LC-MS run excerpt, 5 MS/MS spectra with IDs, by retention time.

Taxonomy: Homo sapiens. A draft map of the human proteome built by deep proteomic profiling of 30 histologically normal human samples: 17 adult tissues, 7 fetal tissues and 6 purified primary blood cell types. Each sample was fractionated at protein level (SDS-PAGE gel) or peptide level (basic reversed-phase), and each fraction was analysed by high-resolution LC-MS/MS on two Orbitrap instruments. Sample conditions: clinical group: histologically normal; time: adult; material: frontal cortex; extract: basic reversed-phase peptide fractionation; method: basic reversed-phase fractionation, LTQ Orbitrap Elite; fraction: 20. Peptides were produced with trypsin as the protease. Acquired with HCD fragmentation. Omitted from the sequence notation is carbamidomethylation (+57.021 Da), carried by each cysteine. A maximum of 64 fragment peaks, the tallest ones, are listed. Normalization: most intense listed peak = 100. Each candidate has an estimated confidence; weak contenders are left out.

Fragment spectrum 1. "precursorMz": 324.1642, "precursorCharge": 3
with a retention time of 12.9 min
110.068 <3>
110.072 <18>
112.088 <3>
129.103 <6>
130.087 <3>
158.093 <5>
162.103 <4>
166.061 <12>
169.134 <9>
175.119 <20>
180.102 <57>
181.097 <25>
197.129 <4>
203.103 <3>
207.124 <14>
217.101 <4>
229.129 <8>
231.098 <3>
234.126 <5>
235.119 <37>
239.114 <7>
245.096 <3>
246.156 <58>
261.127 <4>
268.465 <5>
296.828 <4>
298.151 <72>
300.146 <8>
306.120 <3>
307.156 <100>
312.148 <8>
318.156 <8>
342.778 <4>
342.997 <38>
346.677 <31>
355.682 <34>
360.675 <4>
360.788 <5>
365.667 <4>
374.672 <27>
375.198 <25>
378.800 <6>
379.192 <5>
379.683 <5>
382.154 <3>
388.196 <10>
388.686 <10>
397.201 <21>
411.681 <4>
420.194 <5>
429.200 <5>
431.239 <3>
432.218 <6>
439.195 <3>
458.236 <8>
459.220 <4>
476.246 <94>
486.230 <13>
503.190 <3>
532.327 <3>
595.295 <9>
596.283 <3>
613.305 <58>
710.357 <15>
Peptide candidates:
1) IM(ox)PHTEAR (secure)
Mods: oxidation on M2
Molecular formula: C40H67N13O13S
Theoretical neutral mass: 969.4702 Da
Error: +0.6 ppm
Intensity explained: 69%
Cleavages seen: 7 of 7
Measured neutral mass: 969.471 Da
Annotation:
110.068 <3> = unassigned
110.072 <18> = H immonium
112.088 <3> = R-NH3 immonium
129.103 <6> = unassigned
130.087 <3> = unassigned
158.093 <5> = y1-NH3
162.103 <4> = unassigned
166.061 <12> = unassigned
169.134 <9> = unassigned
175.119 <20> = y1
180.102 <57> = unassigned
181.097 <25> = unassigned
197.129 <4> = b2-CH4SO
203.103 <3> = internal TE-CO
207.124 <14> = internal PH-CO
217.101 <4> = internal M(ox)P-CO
229.129 <8> = y2-NH3
231.098 <3> = internal TE
234.126 <5> = unassigned
235.119 <37> = internal PH
239.114 <7> = internal HT
245.096 <3> = internal M(ox)P
246.156 <58> = y2
261.127 <4> = b2
268.465 <5> = unassigned
296.828 <4> = unassigned
298.151 <72> = y5-H2O^2
300.146 <8> = unassigned
306.120 <3> = unassigned
307.156 <100> = y5^2
312.148 <8> = unassigned
318.156 <8> = unassigned
342.778 <4> = unassigned
342.997 <38> = unassigned
346.677 <31> = y6-H2O^2
355.682 <34> = y6^2
360.675 <4> = unassigned
360.788 <5> = unassigned
365.667 <4> = unassigned
374.672 <27> = unassigned
375.198 <25> = y3
378.800 <6> = unassigned
379.192 <5> = unassigned
379.683 <5> = unassigned
382.154 <3> = internal M(ox)PH
388.196 <10> = unassigned
388.686 <10> = unassigned
397.201 <21> = y7-CH4SO^2
411.681 <4> = unassigned
420.194 <5> = y7-H2O^2
429.200 <5> = y7^2
431.239 <3> = b4-CH4SO
432.218 <6> = unassigned
439.195 <3> = internal HTEA
458.236 <8> = y4-H2O
459.220 <4> = y4-NH3
476.246 <94> = y4
486.230 <13> = unassigned
503.190 <3> = unassigned
532.327 <3> = unassigned
595.295 <9> = y5-H2O
596.283 <3> = b5
613.305 <58> = y5
710.357 <15> = y6

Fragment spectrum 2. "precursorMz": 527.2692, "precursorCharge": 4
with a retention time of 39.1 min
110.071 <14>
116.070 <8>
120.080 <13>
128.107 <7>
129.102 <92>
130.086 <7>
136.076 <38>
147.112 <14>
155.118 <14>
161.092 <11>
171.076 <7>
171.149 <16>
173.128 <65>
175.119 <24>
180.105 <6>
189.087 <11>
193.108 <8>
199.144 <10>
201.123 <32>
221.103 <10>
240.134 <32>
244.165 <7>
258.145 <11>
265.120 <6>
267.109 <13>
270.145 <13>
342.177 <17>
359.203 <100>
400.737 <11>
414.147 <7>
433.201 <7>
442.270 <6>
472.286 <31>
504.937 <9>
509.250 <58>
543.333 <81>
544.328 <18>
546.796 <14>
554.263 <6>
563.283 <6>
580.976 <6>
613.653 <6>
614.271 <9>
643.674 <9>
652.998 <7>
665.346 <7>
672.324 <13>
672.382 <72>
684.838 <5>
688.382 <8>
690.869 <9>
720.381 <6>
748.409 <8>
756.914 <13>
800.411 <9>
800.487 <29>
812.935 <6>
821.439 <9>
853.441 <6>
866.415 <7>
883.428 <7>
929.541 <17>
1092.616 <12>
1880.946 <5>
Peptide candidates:
1) LSTVEHM(ox)TVYEKEAIPSR (probable)
Mods: oxidation on M7
Molecular formula: C91H148N24O31S
Theoretical neutral mass: 2105.0463 Da
Error: +0.7 ppm
Intensity explained: 30%
Cleavages seen: 5 of 17
Measured neutral mass: 2105.048 Da
Annotation:
110.071 <14> = H immonium
116.070 <8> = unassigned
120.080 <13> = unassigned
128.107 <7> = unassigned
129.102 <92> = unassigned
130.086 <7> = unassigned
136.076 <38> = Y immonium
147.112 <14> = unassigned
155.118 <14> = unassigned
161.092 <11> = unassigned
171.076 <7> = unassigned
171.149 <16> = unassigned
173.128 <65> = a2
175.119 <24> = y1
180.105 <6> = y3^2
189.087 <11> = unassigned
193.108 <8> = unassigned
199.144 <10> = unassigned
201.123 <32> = b2
221.103 <10> = unassigned
240.134 <32> = unassigned
244.165 <7> = unassigned
258.145 <11> = unassigned
265.120 <6> = unassigned
267.109 <13> = unassigned
270.145 <13> = unassigned
342.177 <17> = y3-NH3
359.203 <100> = y3
400.737 <11> = y7^2
414.147 <7> = internal EHM(ox)
433.201 <7> = unassigned
442.270 <6> = unassigned
472.286 <31> = y4
504.937 <9> = unassigned
509.250 <58> = unassigned
543.333 <81> = unassigned
544.328 <18> = unassigned
546.796 <14> = unassigned
554.263 <6> = unassigned
563.283 <6> = unassigned
580.976 <6> = unassigned
613.653 <6> = unassigned
614.271 <9> = unassigned
643.674 <9> = unassigned
652.998 <7> = unassigned
665.346 <7> = unassigned
672.324 <13> = unassigned
672.382 <72> = unassigned
684.838 <5> = unassigned
688.382 <8> = unassigned
690.869 <9> = unassigned
720.381 <6> = unassigned
748.409 <8> = unassigned
756.914 <13> = unassigned
800.411 <9> = unassigned
800.487 <29> = unassigned
812.935 <6> = unassigned
821.439 <9> = unassigned
853.441 <6> = unassigned
866.415 <7> = unassigned
883.428 <7> = unassigned
929.541 <17> = unassigned
1092.616 <12> = unassigned
1880.946 <5> = unassigned

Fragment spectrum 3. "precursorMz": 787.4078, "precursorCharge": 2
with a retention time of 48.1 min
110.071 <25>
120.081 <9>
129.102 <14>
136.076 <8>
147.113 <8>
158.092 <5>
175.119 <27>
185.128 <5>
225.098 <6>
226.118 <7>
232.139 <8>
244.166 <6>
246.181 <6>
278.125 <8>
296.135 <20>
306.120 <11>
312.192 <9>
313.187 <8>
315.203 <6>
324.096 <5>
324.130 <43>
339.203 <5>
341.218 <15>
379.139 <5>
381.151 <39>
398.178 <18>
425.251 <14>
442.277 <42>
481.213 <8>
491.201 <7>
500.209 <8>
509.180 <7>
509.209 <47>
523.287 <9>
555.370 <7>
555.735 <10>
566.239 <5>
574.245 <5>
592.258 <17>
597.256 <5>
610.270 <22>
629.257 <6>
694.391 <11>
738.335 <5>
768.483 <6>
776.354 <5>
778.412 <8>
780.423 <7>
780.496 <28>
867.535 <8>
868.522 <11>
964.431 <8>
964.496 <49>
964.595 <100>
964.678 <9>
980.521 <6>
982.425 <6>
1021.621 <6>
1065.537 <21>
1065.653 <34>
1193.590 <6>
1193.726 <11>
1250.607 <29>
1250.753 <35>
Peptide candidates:
1) (ac)-GSHGQTPSPGALPLGR (secure)
Mods: acetylation on the N-terminus
Molecular formula: C67H108N22O22
Theoretical neutral mass: 1572.8009 Da
Error: +0.1 ppm
Intensity explained: 33%
Cleavages seen: 6 of 15
Measured neutral mass: 1572.801 Da
Annotation:
110.071 <25> = H immonium
120.081 <9> = unassigned
129.102 <14> = unassigned
136.076 <8> = unassigned
147.113 <8> = unassigned
158.092 <5> = y1-NH3
175.119 <27> = y1
185.128 <5> = unassigned
225.098 <6> = unassigned
226.118 <7> = internal PGA
232.139 <8> = y2
244.166 <6> = unassigned
246.181 <6> = unassigned
278.125 <8> = unassigned
296.135 <20> = a3
306.120 <11> = b3-H2O
312.192 <9> = unassigned
313.187 <8> = unassigned
315.203 <6> = unassigned
324.096 <5> = unassigned
324.130 <43> = b3
339.203 <5> = internal PGAL
341.218 <15> = unassigned
379.139 <5> = unassigned
381.151 <39> = b4
398.178 <18> = unassigned
425.251 <14> = y4-NH3
442.277 <42> = y4
481.213 <8> = a5
491.201 <7> = b5-H2O
500.209 <8> = unassigned
509.180 <7> = unassigned
509.209 <47> = b5
523.287 <9> = internal PSPGAL
555.370 <7> = unassigned
555.735 <10> = unassigned
566.239 <5> = unassigned
574.245 <5> = unassigned
592.258 <17> = unassigned
597.256 <5> = unassigned
610.270 <22> = unassigned
629.257 <6> = unassigned
694.391 <11> = unassigned
738.335 <5> = unassigned
768.483 <6> = unassigned
776.354 <5> = unassigned
778.412 <8> = unassigned
780.423 <7> = unassigned
780.496 <28> = unassigned
867.535 <8> = unassigned
868.522 <11> = unassigned
964.431 <8> = unassigned
964.496 <49> = unassigned
964.595 <100> = unassigned
964.678 <9> = unassigned
980.521 <6> = unassigned
982.425 <6> = unassigned
1021.621 <6> = unassigned
1065.537 <21> = unassigned
1065.653 <34> = unassigned
1193.590 <6> = unassigned
1193.726 <11> = unassigned
1250.607 <29> = unassigned
1250.753 <35> = unassigned

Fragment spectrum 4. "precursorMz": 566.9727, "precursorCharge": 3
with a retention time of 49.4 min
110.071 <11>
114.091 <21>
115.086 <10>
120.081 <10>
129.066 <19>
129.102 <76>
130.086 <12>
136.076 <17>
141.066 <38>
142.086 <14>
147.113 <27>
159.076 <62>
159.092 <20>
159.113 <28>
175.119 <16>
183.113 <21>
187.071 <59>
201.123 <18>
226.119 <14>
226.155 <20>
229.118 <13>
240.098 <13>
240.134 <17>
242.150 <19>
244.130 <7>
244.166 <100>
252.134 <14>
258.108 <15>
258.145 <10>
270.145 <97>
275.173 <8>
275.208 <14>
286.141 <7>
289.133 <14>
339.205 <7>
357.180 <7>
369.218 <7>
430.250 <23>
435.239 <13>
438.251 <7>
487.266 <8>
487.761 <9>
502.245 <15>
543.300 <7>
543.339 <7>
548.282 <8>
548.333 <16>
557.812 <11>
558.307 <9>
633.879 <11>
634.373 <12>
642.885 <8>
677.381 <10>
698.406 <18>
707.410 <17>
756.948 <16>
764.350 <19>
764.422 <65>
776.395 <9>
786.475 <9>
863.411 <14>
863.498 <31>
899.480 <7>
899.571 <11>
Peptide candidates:
1) GEVEQEKLDKIWPK (probable)
Mods: none
Molecular formula: C77H123N19O24
Theoretical neutral mass: 1697.8988 Da
Error: -1.5 ppm
Intensity explained: 34%
Cleavages seen: 6 of 13
Measured neutral mass: 1697.896 Da
Annotation:
110.071 <11> = unassigned
114.091 <21> = unassigned
115.086 <10> = unassigned
120.081 <10> = unassigned
129.066 <19> = unassigned
129.102 <76> = y1-H2O
130.086 <12> = y1-NH3
136.076 <17> = unassigned
141.066 <38> = unassigned
142.086 <14> = unassigned
147.113 <27> = y1
159.076 <62> = a2
159.092 <20> = W immonium
159.113 <28> = unassigned
175.119 <16> = unassigned
183.113 <21> = unassigned
187.071 <59> = b2
201.123 <18> = unassigned
226.119 <14> = unassigned
226.155 <20> = y2-H2O
229.118 <13> = unassigned
240.098 <13> = unassigned
240.134 <17> = unassigned
242.150 <19> = unassigned
244.130 <7> = unassigned
244.166 <100> = y2
252.134 <14> = unassigned
258.108 <15> = unassigned
258.145 <10> = a3
270.145 <97> = unassigned
275.173 <8> = unassigned
275.208 <14> = unassigned
286.141 <7> = b3
289.133 <14> = unassigned
339.205 <7> = unassigned
357.180 <7> = internal VEQ
369.218 <7> = unassigned
430.250 <23> = y3
435.239 <13> = unassigned
438.251 <7> = unassigned
487.266 <8> = unassigned
487.761 <9> = unassigned
502.245 <15> = unassigned
543.300 <7> = unassigned
543.339 <7> = y4
548.282 <8> = unassigned
548.333 <16> = unassigned
557.812 <11> = unassigned
558.307 <9> = unassigned
633.879 <11> = unassigned
634.373 <12> = unassigned
642.885 <8> = unassigned
677.381 <10> = unassigned
698.406 <18> = unassigned
707.410 <17> = unassigned
756.948 <16> = unassigned
764.350 <19> = unassigned
764.422 <65> = unassigned
776.395 <9> = unassigned
786.475 <9> = unassigned
863.411 <14> = unassigned
863.498 <31> = unassigned
899.480 <7> = unassigned
899.571 <11> = unassigned

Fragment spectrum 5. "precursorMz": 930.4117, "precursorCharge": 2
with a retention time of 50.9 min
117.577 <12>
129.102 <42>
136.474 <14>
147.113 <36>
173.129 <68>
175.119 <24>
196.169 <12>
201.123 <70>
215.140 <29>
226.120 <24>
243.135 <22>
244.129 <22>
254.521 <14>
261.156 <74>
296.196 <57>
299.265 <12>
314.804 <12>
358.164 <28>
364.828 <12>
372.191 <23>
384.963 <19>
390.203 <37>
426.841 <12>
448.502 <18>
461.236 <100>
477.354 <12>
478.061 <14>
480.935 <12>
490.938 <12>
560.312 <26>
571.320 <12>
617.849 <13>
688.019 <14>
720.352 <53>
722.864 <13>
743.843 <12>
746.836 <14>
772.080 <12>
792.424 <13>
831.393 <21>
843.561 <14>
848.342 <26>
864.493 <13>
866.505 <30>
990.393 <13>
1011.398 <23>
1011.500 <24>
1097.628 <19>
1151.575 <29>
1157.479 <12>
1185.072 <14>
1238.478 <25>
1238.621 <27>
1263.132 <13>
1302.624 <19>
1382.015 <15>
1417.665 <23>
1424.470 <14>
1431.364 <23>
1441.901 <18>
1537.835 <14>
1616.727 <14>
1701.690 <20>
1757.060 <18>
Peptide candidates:
1) LSLEDSGM(ox)YQCVAENK (probable)
Mods: oxidation on M8
Molecular formula: C76H122N20O30S2
Theoretical neutral mass: 1858.8077 Da
Error: +0.6 ppm
Intensity explained: 37%
Cleavages seen: 5 of 15
Measured neutral mass: 1858.809 Da
Annotation:
117.577 <12> = unassigned
129.102 <42> = y1-H2O
136.474 <14> = unassigned
147.113 <36> = y1
173.129 <68> = a2
175.119 <24> = unassigned
196.169 <12> = unassigned
201.123 <70> = b2
215.140 <29> = unassigned
226.120 <24> = unassigned
243.135 <22> = unassigned
244.129 <22> = y2-NH3
254.521 <14> = unassigned
261.156 <74> = y2
296.196 <57> = b3-H2O
299.265 <12> = unassigned
314.804 <12> = unassigned
358.164 <28> = internal LED
364.828 <12> = unassigned
372.191 <23> = y3-H2O
384.963 <19> = unassigned
390.203 <37> = y3
426.841 <12> = unassigned
448.502 <18> = unassigned
461.236 <100> = y4
477.354 <12> = unassigned
478.061 <14> = unassigned
480.935 <12> = unassigned
490.938 <12> = unassigned
560.312 <26> = unassigned
571.320 <12> = unassigned
617.849 <13> = unassigned
688.019 <14> = unassigned
720.352 <53> = unassigned
722.864 <13> = unassigned
743.843 <12> = unassigned
746.836 <14> = unassigned
772.080 <12> = unassigned
792.424 <13> = unassigned
831.393 <21> = unassigned
843.561 <14> = unassigned
848.342 <26> = unassigned
864.493 <13> = unassigned
866.505 <30> = unassigned
990.393 <13> = unassigned
1011.398 <23> = unassigned
1011.500 <24> = unassigned
1097.628 <19> = unassigned
1151.575 <29> = unassigned
1157.479 <12> = unassigned
1185.072 <14> = unassigned
1238.478 <25> = unassigned
1238.621 <27> = unassigned
1263.132 <13> = unassigned
1302.624 <19> = unassigned
1382.015 <15> = unassigned
1417.665 <23> = unassigned
1424.470 <14> = unassigned
1431.364 <23> = unassigned
1441.901 <18> = unassigned
1537.835 <14> = unassigned
1616.727 <14> = unassigned
1701.690 <20> = unassigned
1757.060 <18> = unassigned